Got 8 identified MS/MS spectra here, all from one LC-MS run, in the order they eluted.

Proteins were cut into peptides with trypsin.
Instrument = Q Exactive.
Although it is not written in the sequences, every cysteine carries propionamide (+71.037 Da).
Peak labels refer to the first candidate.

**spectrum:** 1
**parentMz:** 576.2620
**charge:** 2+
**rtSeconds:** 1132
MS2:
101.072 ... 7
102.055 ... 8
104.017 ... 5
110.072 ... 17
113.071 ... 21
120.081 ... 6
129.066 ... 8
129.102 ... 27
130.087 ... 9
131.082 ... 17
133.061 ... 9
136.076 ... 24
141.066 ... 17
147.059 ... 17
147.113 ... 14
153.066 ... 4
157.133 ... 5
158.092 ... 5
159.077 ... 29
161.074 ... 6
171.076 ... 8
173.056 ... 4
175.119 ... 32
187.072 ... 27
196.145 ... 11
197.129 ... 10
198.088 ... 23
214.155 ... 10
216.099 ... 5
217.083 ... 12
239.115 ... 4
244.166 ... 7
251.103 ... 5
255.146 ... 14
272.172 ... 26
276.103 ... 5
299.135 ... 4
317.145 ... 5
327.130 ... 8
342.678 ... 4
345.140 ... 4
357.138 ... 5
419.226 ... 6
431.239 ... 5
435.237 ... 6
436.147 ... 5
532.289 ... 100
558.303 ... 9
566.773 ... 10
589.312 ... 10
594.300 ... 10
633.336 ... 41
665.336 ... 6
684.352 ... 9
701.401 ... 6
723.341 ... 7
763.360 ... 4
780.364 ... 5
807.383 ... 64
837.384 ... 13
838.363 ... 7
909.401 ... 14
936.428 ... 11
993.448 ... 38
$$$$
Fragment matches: 102.055 (immonium E), 131.082 (a2), 136.076 (immonium Y), 141.066 (b2-18), 158.092 (y1-17), 159.077 (b2), 175.119 (y1), 187.072 (int(GE)), 198.088 (b3-18), 216.099 (b3), 255.146 (y2-17), 272.172 (y2), 276.103 (int(CT)), 317.145 (a4), 327.130 (b4-18), 345.140 (b4), 435.237 (y3), 532.289 (y4), 633.336 (y5), 807.383 (y6), 936.428 (y7), 993.448 (y8)
Top hit: GTGECTPYPR
Assignment confidence: 0.99
Precursor mass error: +1.5 ppm | Residues whose order the peaks leave open: G1-T2

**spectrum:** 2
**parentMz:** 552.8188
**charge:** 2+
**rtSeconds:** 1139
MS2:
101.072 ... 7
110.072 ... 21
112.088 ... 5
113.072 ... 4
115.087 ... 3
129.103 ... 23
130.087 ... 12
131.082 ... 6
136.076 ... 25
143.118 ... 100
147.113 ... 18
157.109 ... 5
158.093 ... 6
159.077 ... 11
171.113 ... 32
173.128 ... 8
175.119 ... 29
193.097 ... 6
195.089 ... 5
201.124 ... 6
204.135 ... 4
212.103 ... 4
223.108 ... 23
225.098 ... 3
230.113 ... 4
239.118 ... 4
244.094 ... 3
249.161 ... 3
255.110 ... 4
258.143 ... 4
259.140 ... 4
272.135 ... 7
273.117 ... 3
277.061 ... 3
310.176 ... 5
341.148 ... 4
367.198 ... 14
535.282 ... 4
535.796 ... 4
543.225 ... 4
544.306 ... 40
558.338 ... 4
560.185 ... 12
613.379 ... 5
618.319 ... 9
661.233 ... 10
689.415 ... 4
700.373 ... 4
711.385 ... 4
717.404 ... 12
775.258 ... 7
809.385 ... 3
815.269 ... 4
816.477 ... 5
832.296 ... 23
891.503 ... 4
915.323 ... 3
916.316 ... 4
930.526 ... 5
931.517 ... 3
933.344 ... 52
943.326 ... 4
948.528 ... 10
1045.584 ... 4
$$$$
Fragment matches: 112.088 (immonium R-17), 136.076 (immonium Y), 157.109 (y1-18), 158.093 (y1-17), 175.119 (y1), 272.135 (y2-17), 544.306 (p-17(2+)), 558.338 (y5), 689.415 (a7), 700.373 (b7-17), 717.404 (b7), 816.477 (b8), 891.503 (y8), 930.526 (b9), 948.528 (y9)
Top hit: RGAYVAVVNR
Assignment confidence: 0.99
Precursor mass error: +2.8 ppm | Residues whose order the peaks leave open: A3-V5, A6-V7

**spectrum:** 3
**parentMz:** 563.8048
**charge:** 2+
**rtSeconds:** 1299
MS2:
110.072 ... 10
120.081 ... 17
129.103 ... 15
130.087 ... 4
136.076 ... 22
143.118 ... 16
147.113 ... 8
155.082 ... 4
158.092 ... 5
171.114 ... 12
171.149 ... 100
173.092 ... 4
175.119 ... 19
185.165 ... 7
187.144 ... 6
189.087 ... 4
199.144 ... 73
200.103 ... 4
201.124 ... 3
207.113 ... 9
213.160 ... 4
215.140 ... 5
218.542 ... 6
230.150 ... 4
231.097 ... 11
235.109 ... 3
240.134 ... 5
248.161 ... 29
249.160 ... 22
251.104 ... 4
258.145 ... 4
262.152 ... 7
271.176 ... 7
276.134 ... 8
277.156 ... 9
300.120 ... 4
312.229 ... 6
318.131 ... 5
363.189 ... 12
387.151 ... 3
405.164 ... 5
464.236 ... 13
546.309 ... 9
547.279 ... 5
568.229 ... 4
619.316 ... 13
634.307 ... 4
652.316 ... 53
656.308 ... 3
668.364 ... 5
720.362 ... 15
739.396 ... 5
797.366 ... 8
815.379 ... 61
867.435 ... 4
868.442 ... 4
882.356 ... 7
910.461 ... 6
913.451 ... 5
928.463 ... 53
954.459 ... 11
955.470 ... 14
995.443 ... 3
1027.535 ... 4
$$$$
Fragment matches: 129.103 (y1-18), 130.087 (y1-17), 136.076 (immonium Y), 147.113 (y1), 171.149 (a2), 185.165 (int(VI-28)), 189.087 (int(ST)), 199.144 (b2), 213.160 (int(VI)), 230.150 (y2-18), 248.161 (y2), 249.160 (int(IY-28)), 251.104 (int(YS)), 277.156 (int(IY)), 300.120 (int(TTD-18)), 312.229 (b3), 318.131 (int(TTD)), 363.189 (y3), 405.164 (int(STTD)), 464.236 (y4), 634.307 (y6-18), 652.316 (y6), 797.366 (y7-18), 815.379 (y7), 910.461 (y8-18), 928.463 (y8), 1027.535 (y9)
Top hit: VVIYSTTDTK
Assignment confidence: 0.99
Precursor mass error: +2.9 ppm | Residues whose order the peaks leave open: S5-T6

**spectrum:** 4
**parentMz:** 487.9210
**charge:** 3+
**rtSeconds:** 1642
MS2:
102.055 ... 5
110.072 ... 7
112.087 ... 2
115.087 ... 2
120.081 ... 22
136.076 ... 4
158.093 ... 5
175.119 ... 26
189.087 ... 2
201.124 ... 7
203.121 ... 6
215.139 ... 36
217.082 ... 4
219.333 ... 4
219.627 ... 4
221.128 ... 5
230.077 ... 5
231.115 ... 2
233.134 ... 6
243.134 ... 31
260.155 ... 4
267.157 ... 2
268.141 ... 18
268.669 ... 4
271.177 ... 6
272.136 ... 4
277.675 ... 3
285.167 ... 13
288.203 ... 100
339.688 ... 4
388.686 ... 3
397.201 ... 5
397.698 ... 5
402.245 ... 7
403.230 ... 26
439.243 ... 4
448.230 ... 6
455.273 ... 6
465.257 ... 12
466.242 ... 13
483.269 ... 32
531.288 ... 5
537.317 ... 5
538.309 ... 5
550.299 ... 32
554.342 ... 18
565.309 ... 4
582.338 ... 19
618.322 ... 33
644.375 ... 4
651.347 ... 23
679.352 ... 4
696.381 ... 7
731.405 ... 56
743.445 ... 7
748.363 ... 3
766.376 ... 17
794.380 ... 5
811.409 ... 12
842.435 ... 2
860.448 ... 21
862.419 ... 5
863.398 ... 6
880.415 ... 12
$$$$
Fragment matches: 112.087 (immonium R-17), 120.081 (immonium F), 158.093 (y1-17), 175.119 (y1), 189.087 (int(DT-28)), 201.124 (int(TV)), 217.082 (int(DT)), 230.077 (int(ND)), 233.134 (b4-18(2+)), 267.157 (b2-18), 268.141 (b2-17), 271.177 (y2-17), 285.167 (b2), 288.203 (y2), 339.688 (b6-18(2+)), 397.201 (b7-18(2+)), 397.698 (b7-17(2+)), 403.230 (y3), 455.273 (a4), 465.257 (b4-18), 466.242 (b4-17), 483.269 (b4), 550.299 (y4), 554.342 (a5), 565.309 (b5-17), 582.338 (b5), 651.347 (y5), 679.352 (b6-17), 696.381 (b6), 748.363 (y6-18), 766.376 (y6), 794.380 (b7-17), 811.409 (b7), 863.398 (y7-17), 880.415 (y7)
Top hit: QRPTVNDTFDLR
Assignment confidence: 0.99
Precursor mass error: +2.7 ppm | Residues whose order the peaks leave open: Q1-R2, P3-T4
Probable co-eluting peptide: IEISELNR (2+, m/z 487.27): 243.134 (b2), 402.245 (y3), 531.288 (y4), 618.322 (y5), 731.405 (y6), 860.448 (y7)

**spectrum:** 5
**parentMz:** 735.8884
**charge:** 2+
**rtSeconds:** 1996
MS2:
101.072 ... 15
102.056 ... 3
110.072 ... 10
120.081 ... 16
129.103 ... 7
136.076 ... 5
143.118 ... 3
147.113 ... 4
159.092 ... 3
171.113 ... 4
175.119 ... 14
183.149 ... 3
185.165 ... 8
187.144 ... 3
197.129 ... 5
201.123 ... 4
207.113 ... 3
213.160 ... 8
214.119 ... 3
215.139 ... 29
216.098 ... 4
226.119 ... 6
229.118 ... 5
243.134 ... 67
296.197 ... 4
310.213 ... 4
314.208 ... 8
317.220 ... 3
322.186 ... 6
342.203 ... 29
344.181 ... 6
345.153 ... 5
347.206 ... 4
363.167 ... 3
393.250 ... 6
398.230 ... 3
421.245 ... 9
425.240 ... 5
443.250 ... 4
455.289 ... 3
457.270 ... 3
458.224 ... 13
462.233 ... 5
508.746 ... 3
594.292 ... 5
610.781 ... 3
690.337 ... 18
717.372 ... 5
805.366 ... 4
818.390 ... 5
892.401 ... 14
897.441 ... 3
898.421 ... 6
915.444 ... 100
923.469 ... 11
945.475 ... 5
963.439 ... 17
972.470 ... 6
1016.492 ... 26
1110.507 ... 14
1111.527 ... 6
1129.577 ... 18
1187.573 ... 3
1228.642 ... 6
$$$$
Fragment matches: 101.072 (immonium Q), 102.056 (immonium E), 159.092 (immonium W), 175.119 (y1), 185.165 (int(VL-28)), 201.123 (int(EV-28)), 213.160 (int(VL)), 215.139 (a2), 226.119 (int(PQ)), 229.118 (int(EV)), 243.134 (b2), 314.208 (a3), 342.203 (b3), 443.250 (int(EVLT)), 455.289 (b4), 458.224 (y8(2+)), 508.746 (y9(2+)), 690.337 (y6), 818.390 (y7), 897.441 (y8-18), 898.421 (y8-17), 915.444 (y8), 1016.492 (y9), 1129.577 (y10), 1228.642 (y11)
Top hit: LEVLTPQGGSWQR
Assignment confidence: 0.99
Precursor mass error: -0.3 ppm | Residues whose order the peaks leave open: L1-E2, G8-Q12

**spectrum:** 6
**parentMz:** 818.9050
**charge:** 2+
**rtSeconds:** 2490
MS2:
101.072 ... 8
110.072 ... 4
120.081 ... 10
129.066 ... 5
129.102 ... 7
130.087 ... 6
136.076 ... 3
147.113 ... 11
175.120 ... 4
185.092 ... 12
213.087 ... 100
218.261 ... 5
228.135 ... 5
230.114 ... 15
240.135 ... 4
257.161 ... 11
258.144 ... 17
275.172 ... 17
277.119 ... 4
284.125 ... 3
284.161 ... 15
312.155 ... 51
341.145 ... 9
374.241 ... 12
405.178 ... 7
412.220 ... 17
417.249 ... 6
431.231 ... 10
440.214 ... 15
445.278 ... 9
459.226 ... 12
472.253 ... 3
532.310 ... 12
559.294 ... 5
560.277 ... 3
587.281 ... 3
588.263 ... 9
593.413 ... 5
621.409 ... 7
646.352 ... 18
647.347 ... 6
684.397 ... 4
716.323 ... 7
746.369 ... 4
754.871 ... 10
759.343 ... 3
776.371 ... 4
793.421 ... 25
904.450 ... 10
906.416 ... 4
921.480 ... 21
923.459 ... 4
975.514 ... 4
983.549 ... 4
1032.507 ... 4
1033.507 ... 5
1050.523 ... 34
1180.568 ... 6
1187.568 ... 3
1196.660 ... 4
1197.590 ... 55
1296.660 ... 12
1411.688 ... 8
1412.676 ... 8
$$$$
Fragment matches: 101.072 (a2), 120.081 (immonium F), 129.066 (b2), 129.102 (y1-18), 130.087 (y1-17), 147.113 (y1), 185.092 (int(PD-28)), 213.087 (int(PD)), 228.135 (int(VQ)), 257.161 (y2-18), 258.144 (y2-17), 275.172 (y2), 277.119 (int(FE)), 284.125 (int(APD)), 312.155 (int(PDV)), 341.145 (b4), 374.241 (y3), 405.178 (int(FEQ)), 412.220 (a5), 440.214 (b5), 445.278 (y4), 459.226 (int(PDVF)), 532.310 (y5), 587.281 (b6), 588.263 (int(PDVFE)), 646.352 (y6), 716.323 (b7), 754.871 (y13(2+)), 793.421 (y7), 904.450 (y8-17), 921.480 (y8), 1032.507 (y9-18), 1033.507 (y9-18 M+1), 1050.523 (y9), 1180.568 (y10-17), 1197.590 (y10), 1296.660 (y11), 1411.688 (y12)
Top hit: GAPDVFEQFNSAVQK
Assignment confidence: 0.99
Precursor mass error: +3.8 ppm | Residues whose order the peaks leave open: G1-A2

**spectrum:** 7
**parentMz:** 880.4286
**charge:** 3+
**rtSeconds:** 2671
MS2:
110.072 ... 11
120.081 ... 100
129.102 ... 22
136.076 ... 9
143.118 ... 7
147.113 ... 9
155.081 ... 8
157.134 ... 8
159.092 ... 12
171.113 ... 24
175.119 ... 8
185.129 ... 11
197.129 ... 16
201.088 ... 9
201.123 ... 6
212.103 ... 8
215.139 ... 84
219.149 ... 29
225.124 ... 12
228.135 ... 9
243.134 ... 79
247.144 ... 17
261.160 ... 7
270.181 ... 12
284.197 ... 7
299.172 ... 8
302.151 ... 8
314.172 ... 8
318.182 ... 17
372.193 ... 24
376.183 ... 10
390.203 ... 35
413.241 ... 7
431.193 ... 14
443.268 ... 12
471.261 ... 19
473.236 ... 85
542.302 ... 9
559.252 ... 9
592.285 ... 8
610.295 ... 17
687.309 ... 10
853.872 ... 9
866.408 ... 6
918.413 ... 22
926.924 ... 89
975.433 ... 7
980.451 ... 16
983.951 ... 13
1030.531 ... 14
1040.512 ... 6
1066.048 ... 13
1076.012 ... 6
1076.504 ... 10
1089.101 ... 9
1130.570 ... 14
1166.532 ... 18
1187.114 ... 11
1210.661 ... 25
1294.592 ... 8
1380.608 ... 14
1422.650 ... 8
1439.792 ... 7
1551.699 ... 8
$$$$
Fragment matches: 110.072 (immonium H), 120.081 (immonium F), 129.102 (y1-18), 143.118 (int(VA-28)), 147.113 (y1), 155.081 (int(PG)), 157.134 (int(AL-28)), 159.092 (immonium W), 171.113 (int(VA)), 185.129 (int(AL)), 212.103 (int(NP)), 215.139 (a2), 219.149 (int(FV-28)), 225.124 (b2-18), 228.135 (int(LN)), 243.134 (b2), 247.144 (int(FV)), 261.160 (int(LF)), 284.197 (int(VAL)), 299.172 (int(ALN)), 302.151 (int(PGF)), 318.182 (int(FVA)), 372.193 (b3-18), 376.183 (y3), 390.203 (b3), 431.193 (int(PGFE)), 471.261 (b4-18), 473.236 (y4), 542.302 (b5-18), 559.252 (int(PGFEQ)), 592.285 (y5-18), 610.295 (y5), 687.309 (int(PGFEQQ)), 866.408 (y7), 918.413 (y15-17(2+)), 926.924 (y15(2+)), 975.433 (y16-17(2+)), 980.451 (y8), 983.951 (y16(2+)), 1076.012 (y18(2+)), 1076.504 (y18(2+) M+1), 1166.532 (y9), 1294.592 (y10), 1422.650 (y11), 1551.699 (y12)
Top hit: ELFVALNPGFEQQWNQQHPNDK
Assignment confidence: 0.99
Precursor mass error: +2.8 ppm | Residues whose order the peaks leave open: E1-L2, A5-L6, P8-F10, N20-D21

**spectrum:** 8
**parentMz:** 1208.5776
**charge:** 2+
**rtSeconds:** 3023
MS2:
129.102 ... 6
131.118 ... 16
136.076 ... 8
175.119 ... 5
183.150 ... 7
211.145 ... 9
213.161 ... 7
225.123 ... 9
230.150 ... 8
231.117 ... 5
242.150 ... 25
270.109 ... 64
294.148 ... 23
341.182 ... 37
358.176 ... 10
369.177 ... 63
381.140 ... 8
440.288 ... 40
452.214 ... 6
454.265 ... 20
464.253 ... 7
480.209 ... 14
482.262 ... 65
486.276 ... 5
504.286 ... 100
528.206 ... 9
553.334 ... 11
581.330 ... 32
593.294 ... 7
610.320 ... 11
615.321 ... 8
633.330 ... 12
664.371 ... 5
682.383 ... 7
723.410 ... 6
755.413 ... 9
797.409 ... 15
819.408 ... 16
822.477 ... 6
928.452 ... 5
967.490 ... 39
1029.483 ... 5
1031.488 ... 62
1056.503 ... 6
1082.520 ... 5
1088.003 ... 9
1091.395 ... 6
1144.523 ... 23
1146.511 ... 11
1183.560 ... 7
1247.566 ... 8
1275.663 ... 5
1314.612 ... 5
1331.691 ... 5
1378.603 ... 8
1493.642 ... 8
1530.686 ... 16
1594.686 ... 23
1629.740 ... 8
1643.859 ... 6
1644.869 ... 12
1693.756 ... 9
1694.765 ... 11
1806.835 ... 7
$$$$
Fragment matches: 129.102 (y1-18), 225.123 (b2-17), 230.150 (y2-64), 242.150 (b2), 270.109 (int(PGD)), 294.148 (y2), 369.177 (int(PGDV)), 440.288 (y4-64), 482.262 (int(PGDVL)), 486.276 (y4-18), 504.286 (y4), 581.330 (int(PGDVLV)), 593.294 (b6-17), 610.320 (b6), 615.321 (y5-18), 633.330 (y5), 723.410 (b7), 755.413 (y6-64), 819.408 (y6), 822.477 (b8), 967.490 (y8-64), 1031.488 (y8), 1082.520 (y9-64), 1088.003 (y19(2+)), 1146.511 (y9), 1183.560 (y10-64), 1247.566 (y10), 1314.612 (y11-64), 1378.603 (y11), 1493.642 (y12), 1530.686 (y13-64), 1594.686 (y13), 1629.740 (y14-64), 1693.756 (y14), 1694.765 (y14 M+1), 1806.835 (y15)
Top hit: IQPGDVLVTDMTDPDWEPIM[+15.9949]K
Assignment confidence: 0.99
Precursor mass error: +2.8 ppm | Residues whose order the peaks leave open: I1-Q2, P3-V6, P14-D15, P18-I19, M20-K21